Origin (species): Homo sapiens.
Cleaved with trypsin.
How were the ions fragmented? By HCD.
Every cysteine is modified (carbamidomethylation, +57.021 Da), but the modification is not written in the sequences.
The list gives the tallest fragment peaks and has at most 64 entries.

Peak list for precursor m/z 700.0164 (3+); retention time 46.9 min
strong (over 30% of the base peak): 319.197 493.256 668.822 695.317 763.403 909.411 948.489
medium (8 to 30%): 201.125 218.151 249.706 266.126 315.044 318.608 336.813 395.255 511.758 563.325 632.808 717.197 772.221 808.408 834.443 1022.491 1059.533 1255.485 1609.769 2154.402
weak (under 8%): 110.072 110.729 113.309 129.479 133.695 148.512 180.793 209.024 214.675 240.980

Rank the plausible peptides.
  HQNLN[+0.9840]SVDLQNAAEMLTAK (probable)
  HQN[+0.9840]LNSVDLQNAAEMLTAK (outside chance)

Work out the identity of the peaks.
y2: 218.15
y3: 319.20
y5: 563.33
y7: 763.40
y8: 834.44
y9: 948.49
b2: 266.13
b4: 493.26
b6: 695.32
b8: 909.41
b9: 1022.49
b9^2+: 511.76
b11^2+: 632.81
y2-17: 201.13
y10-17: 1059.53
immonium H: 110.07

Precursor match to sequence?
Calc. m/z 700.0126, error +5.4 ppm.